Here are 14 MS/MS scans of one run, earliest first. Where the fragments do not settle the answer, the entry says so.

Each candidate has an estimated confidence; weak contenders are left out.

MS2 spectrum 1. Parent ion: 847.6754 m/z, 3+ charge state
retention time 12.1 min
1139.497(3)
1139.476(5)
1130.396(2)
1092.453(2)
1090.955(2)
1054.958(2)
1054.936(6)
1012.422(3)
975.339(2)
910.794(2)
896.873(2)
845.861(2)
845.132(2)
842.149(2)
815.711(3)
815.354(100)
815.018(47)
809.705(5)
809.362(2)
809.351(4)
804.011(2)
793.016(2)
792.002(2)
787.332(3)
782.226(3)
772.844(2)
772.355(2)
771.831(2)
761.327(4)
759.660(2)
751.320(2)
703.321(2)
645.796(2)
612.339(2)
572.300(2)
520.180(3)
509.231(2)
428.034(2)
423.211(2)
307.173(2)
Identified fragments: y17^2 = 896.873; y21^2 = 1054.936; y23^3 +PA = 759.660; b5 = 520.180; y14-18^2 = 751.320; b6-98 = 509.231; parent-98^3 = 815.018; parent-98^3 iso1 = 815.354
Possible peptides:
#1 S(+79.97)PPASSAASADQHSQSGSSSDNTER	possible, 50%

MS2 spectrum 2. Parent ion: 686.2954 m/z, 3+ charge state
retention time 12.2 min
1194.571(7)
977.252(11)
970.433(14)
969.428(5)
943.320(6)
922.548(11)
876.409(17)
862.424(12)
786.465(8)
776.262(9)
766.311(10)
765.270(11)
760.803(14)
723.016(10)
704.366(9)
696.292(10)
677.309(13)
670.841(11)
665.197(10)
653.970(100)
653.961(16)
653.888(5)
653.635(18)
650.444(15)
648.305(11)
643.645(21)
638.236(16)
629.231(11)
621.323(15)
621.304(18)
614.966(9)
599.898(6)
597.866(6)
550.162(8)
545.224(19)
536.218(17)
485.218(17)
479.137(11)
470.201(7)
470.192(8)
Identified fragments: y9 = 969.428; y9^2 = 485.218; y11 +PK = 1194.571; b5 = 470.201; b7 +PE = 696.292; b10-17^2 = 536.218; parent-98^3 = 653.635
Possible peptides:
#1 HASSSPES(+79.97)PKPAPAPGS(+79.97)HR	likely, 70%
#2 HASSS(+79.97)PESPKPAPAPGS(+79.97)HR	unlikely, 10%
#3 HAS(+79.97)SSPESPKPAPAPGS(+79.97)HR	unlikely, 5%
These differ only in where the modification sits.
From protein: Serine/arginine repetitive matrix protein 2 (SRRM2, Q9UQ35)

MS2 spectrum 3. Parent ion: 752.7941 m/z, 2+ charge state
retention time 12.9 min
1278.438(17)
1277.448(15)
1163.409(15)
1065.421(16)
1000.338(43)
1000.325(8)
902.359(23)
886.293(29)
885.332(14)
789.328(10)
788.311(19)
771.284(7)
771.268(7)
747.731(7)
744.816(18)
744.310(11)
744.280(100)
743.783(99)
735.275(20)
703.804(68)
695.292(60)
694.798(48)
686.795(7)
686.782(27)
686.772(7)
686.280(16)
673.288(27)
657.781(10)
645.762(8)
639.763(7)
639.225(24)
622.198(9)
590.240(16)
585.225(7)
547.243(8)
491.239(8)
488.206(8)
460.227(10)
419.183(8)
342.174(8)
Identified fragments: y3 +EDR = 419.183; y4 +Q = 547.243; y6 +GS(+79.97) = 771.268; y7 +D = 886.293; y8 +N = 1000.338; y9 +Y = 1163.409; y10 +N = 1277.448; y10^2 = 639.225; b3 +QVN = 342.174; y6-98 = 673.288; y7-98 = 788.311; y8-98 = 902.359; y9-98 = 1065.421; y10-98^2 = 590.240; y11-98^2 = 639.763; b4-17 = 488.206; parent-98^2 = 703.804; parent-18^2 = 743.783; parent-17^2 = 744.280
Possible peptides:
#1 QVNYNDGS(+79.97)QEDR	confident, 99%
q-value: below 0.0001
From protein: Chromodomain-helicase-DNA-binding protein 4 (CHD4, Q14839)

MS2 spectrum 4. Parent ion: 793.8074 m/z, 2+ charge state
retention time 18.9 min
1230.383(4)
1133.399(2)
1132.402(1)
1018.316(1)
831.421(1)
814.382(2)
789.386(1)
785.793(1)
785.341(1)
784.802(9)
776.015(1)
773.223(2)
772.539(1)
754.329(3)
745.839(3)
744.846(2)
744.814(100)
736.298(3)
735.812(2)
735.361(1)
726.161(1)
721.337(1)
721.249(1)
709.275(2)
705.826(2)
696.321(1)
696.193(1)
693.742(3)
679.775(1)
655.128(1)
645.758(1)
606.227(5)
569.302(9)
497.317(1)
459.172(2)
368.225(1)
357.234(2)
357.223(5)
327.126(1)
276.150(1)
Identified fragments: y4 = 606.227; y5 +S(+79.97) = 773.223; y7 +NM = 1018.316; y9 +PD = 1230.383; y10^2 +R = 693.742; b3 +SIR = 357.223; b5 +PD = 569.302; b7 +NM = 814.382; y3-18 = 459.172; y9-98 = 1132.402; parent-98^2 = 744.814; parent-18^2 = 784.802; y9-98 iso1 = 1133.399
Possible peptides:
#1 SIRPDNMS(+79.97)EY(+79.97)SK	possible, 55%
#2 SIRPDNMSEY(+79.97)S(+79.97)K	unlikely, 20%
#3 SIRPDNMS(+79.97)EYS(+79.97)K	unlikely, 15%
These differ only in where the modification sits.

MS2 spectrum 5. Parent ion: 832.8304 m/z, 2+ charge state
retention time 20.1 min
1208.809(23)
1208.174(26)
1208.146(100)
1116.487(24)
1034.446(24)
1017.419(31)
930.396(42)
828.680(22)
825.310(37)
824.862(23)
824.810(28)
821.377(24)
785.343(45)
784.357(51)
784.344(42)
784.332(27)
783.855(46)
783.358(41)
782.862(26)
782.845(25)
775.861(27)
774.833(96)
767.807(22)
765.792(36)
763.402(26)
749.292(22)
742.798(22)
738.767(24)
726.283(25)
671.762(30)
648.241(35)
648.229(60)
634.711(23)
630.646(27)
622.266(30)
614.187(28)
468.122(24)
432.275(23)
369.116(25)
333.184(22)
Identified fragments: y3 +GTR = 333.184; y7 = 763.402; y8 +S(+79.97) = 930.396; y9 +S = 1017.419; y10 +V = 1116.487; b6 = 648.229
Possible peptides:
#1 SGC(+57.02)DEVSS(+79.97)TSEIGTR	possible, 50%
#2 SGC(+57.02)DEVSSTS(+79.97)EIGTR	unlikely, 25%
#3 SGC(+57.02)DEVSST(+79.97)SEIGTR	unlikely, 5%
These differ only in where the modification sits.
From protein: Zinc finger protein 106 (ZNF106, Q9H2Y7)

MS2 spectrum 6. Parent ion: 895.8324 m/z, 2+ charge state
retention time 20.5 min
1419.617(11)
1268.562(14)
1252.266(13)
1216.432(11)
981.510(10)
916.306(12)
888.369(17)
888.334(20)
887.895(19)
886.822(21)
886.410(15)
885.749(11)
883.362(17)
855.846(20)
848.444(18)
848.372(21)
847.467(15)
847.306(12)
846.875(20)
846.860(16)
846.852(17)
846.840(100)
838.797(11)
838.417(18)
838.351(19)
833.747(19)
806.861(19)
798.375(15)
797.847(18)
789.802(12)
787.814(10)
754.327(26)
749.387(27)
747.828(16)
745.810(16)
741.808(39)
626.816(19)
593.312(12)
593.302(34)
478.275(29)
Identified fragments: y4 = 478.275; y5 +D = 593.302; parent-98^2 = 846.840; parent-18^2 = 886.822
Possible peptides:
#1 HSGPNS(+79.97)ADS(+79.97)ANDGFVR	unlikely, 25%
#2 HS(+79.97)GPNSADS(+79.97)ANDGFVR	unlikely, 20%
#3 HS(+79.97)GPNS(+79.97)ADSANDGFVR	unlikely, 15%
These differ only in where the modification sits.

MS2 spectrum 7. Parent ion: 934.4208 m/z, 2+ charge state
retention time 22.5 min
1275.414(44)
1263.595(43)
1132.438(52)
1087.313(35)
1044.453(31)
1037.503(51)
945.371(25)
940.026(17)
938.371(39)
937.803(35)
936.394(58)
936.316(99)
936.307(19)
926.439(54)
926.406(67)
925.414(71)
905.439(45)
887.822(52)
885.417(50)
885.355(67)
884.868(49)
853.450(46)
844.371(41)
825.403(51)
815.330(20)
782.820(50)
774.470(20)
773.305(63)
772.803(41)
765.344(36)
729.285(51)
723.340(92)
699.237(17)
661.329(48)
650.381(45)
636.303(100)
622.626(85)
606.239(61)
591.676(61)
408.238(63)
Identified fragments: y7 = 945.371; b7 = 636.303; b8 +S = 723.340; b11 +TVN = 1037.503; b13 +PE = 1263.595; b10-18 = 905.439; parent-98^2 = 885.417; parent-18^2 = 925.414
Possible peptides:
#1 HGAGAEISTVNPEQY(+79.97)SK	likely, 80%
#2 HGAGAEISTVNPEQYS(+79.97)K	unlikely, 5%
These differ only in where the modification sits.

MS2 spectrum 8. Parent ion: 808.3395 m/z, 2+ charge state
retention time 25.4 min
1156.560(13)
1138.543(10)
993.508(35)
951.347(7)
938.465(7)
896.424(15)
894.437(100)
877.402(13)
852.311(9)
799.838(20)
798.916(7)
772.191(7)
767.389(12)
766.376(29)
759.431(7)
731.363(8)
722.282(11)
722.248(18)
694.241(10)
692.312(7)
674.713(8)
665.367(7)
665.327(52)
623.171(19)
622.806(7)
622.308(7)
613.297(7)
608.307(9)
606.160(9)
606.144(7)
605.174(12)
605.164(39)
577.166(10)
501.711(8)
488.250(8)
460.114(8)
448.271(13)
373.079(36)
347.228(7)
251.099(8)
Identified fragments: y3 +SLK = 347.228; y4 +T = 448.271; y5 +C(+57.02) = 608.307; y6 +G = 665.327; y7 +T = 766.376; y8 +Q = 894.437; y9 +V = 993.508; y10 +Y = 1156.560; y11^2 +S = 622.308; b2 +Y(+79.97)E = 373.079; b3 +S = 460.114; b4 +Y = 623.171; b5 +V = 722.248; b7 +QT = 951.347; y8-17 = 877.402; y9-18^2 = 488.250; y10-18 = 1138.543; y11-18^2 = 613.297; b4-18 = 605.164; parent-17^2 = 799.838; y11^2 iso1 = 622.806
Possible peptides:
#1 Y(+79.97)ESYVQTGC(+57.02)TSLK	confident, 99%
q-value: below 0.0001
From protein: Katanin p80 WD40 repeat-containing subunit B1 (KATNB1, Q9BVA0)

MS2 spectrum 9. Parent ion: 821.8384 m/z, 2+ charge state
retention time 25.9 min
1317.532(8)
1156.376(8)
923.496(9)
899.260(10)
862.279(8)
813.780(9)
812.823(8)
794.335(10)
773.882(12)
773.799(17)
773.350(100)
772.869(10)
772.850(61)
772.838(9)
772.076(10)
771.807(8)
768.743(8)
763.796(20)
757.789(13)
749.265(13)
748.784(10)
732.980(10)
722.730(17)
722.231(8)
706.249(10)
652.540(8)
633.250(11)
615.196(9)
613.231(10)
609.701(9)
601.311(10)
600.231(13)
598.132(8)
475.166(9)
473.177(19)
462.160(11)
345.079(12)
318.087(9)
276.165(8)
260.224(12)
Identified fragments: b2 +TY(+79.97) = 345.079; b3 +K = 473.177; b12^2 = 748.784; parent-98^2 = 772.850; parent-18^2 = 812.823; parent-98^2 iso1 = 773.350
Possible peptides:
#1 TY(+79.97)KGS(+79.97)EEELADIK	probable, 90%
From protein: DnaJ homolog subfamily C member 9 (DNAJC9, Q8WXX5)

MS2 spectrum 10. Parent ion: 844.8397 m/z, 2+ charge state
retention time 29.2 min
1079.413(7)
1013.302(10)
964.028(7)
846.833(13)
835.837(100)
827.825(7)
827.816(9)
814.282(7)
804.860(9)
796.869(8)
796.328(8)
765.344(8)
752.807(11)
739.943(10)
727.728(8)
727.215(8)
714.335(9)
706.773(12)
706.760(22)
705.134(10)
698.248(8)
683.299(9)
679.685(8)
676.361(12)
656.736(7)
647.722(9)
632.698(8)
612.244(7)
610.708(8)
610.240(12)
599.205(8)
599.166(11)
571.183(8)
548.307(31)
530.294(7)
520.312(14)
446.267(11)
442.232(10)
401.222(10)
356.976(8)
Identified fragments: y5 = 610.240; y7 +C(+57.02)Y(+79.97) = 1013.302; y8^2 +Q = 571.183; y11^2 +TGI = 706.760; b5 = 548.307; b6 +Q = 676.361; b8 +C(+57.02)Y(+79.97) = 1079.413; y10-17^2 = 647.722; y11-17^2 = 698.248; b5-18 = 530.294; a5 = 520.312
Possible peptides:
#1 LYTGIQC(+57.02)Y(+79.97)SC(+57.02)GMR	probable, 85%
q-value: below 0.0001
From protein: Pre-mRNA cleavage complex 2 protein Pcf11 (PCF11, O94913)

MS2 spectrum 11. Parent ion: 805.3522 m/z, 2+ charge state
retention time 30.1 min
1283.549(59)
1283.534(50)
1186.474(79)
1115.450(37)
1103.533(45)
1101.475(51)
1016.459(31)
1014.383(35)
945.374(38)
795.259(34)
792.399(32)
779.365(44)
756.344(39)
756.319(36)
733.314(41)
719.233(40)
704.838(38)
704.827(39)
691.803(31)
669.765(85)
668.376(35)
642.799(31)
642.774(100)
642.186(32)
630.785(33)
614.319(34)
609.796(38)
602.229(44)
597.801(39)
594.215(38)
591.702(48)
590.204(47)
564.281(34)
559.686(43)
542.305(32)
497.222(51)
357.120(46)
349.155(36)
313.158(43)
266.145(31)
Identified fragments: y8 = 1014.383; y9 +T = 1115.450; y10 +A = 1186.474; y11 +P = 1283.534
Possible peptides:
#1 TGPAPATAGFY(+79.97)EYGK	possible, 50%
#2 TGPAPATAGFYEY(+79.97)GK	possible, 40%
These differ only in where the modification sits.
From protein: RNA-binding protein 20 (RBM20, Q5T481)

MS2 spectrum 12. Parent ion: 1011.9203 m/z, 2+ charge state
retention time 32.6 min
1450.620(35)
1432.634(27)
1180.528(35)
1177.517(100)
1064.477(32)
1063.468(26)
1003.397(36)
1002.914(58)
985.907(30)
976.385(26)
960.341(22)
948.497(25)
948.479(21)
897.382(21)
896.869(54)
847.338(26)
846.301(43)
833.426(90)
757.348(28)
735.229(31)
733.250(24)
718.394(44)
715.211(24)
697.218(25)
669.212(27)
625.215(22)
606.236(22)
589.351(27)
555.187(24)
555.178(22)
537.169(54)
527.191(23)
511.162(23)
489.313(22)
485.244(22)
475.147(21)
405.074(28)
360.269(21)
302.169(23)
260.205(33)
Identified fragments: y5 = 589.351; y6 +E = 718.394; y7 +D = 833.426; y9 +DD = 1063.468; y10 +N = 1177.517; y12 +C(+57.02)L = 1450.620; y13^2 +Y(+79.97) = 847.338; y14^2 +V = 896.869; b6 = 846.301; b7 +N = 960.341; y12-18 = 1432.634; b4-18 = 555.187; b5-18 = 715.211; a3 = 302.169; parent-18^2 = 1002.914; parent-17^2 = 1003.397; y9 iso1 = 1064.477
Possible peptides:
#1 ETVY(+79.97)C(+57.02)LNDDDETEVLK	confident, 98%
From protein: X-ray repair cross-complementing protein 5 (XRCC5, P13010)

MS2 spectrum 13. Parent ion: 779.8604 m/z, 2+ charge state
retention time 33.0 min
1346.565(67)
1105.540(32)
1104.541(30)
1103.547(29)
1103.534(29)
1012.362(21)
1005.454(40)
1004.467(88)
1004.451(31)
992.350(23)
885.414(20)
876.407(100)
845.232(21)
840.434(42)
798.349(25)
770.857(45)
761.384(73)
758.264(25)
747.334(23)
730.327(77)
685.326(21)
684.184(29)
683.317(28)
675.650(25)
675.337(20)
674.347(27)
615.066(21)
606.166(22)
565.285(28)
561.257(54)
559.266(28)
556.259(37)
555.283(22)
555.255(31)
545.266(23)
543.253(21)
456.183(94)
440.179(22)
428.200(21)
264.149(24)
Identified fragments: y6 = 674.347; y7 +S = 761.384; y8 +D = 876.407; y9 +Q = 1004.467; y10 +V = 1103.534; y11 +Y(+79.97) = 1346.565; y12^2 +L = 730.327; b4 = 555.255; b5 +Q = 683.317; b6 +D = 798.349; y5-18 = 543.253; a3 = 428.200; parent-18^2 = 770.857; y10 iso1 = 1104.541; y10 iso2 = 1105.540
Possible peptides:
#1 VLY(+79.97)VQDSLEGEAR	confident, 99%
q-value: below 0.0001
From protein: Prolyl endopeptidase (PREP, P48147)

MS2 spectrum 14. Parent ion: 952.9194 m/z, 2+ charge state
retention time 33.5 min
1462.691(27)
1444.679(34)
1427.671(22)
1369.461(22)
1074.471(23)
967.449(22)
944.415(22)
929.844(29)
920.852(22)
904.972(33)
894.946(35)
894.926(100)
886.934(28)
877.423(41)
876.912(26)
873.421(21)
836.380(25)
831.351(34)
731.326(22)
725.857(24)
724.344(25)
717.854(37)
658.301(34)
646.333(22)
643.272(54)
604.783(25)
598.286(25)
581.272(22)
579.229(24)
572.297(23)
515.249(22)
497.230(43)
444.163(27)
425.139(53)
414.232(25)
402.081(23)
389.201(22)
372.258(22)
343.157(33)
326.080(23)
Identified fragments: y6 = 643.272; y8 +ST = 831.351; b3 +ENV = 343.157; b5 +AT = 515.249; b7 +TD = 731.326; b14 = 1462.691; y4-18 = 425.139; y7-98 = 646.333; b5-18 = 497.230; b6-18 = 598.286; b14-18 = 1444.679; parent-17^2 = 944.415
Possible peptides:
#1 ENVATTDTLESTTVGTS(+79.97)V	possible, 45%
#2 ENVATTDTLESTTVGT(+79.97)SV	unlikely, 25%
#3 ENVATTDTLESTT(+79.97)VGTSV	unlikely, 5%
#4 ENVATTDTLES(+79.97)TTVGTSV	unlikely, 5%
These differ only in where the modification sits.
From protein: Lysine--tRNA ligase (KARS1, Q15046)

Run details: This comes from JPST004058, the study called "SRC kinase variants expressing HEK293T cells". Material from Homo sapiens was analysed. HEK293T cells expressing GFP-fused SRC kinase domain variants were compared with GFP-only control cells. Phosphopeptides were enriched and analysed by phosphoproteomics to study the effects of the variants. Enzymatic digestion was performed using trypsin.